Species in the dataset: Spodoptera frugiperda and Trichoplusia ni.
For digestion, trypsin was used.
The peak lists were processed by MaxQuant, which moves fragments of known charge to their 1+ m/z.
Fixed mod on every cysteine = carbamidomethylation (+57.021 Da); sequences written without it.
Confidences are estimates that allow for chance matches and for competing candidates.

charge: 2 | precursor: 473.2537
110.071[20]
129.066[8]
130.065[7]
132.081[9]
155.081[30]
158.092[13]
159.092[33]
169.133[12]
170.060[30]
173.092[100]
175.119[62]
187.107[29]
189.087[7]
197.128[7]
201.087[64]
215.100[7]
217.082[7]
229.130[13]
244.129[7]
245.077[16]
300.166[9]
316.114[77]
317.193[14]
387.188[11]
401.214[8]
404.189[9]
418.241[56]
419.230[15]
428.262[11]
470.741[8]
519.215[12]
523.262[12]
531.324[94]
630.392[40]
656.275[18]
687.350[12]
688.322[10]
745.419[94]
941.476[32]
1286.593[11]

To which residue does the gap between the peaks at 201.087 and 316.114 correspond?
The two peaks differ by 115.027; this matches aspartate (D), residue mass 115.027.

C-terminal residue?
Arginine [R].

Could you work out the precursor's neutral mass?
Multiplying (m/z − 1.00728) by 2 gives a neutral mass of 944.493 Da.

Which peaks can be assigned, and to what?
a2 173.092 | y7 745.419 | y5 531.324 | b3 316.114 | b2 201.087 | y1 175.119 | y4 418.241 | y6 630.392 | int DV-CO 187.107 | int ED 245.077 | y3 317.193 | y2-NH3 229.130 | y1-NH3 158.092 | y3-NH3 300.166 | y4-NH3 401.214 | int DV 215.100 | int ED-CO 217.082 | int TAA 244.129

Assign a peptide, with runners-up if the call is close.
AEDVITAAR - 99%

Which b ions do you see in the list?
b2 and b3.

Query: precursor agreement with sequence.
Calculation gives m/z 473.2536, hence an error of +0.1 ppm.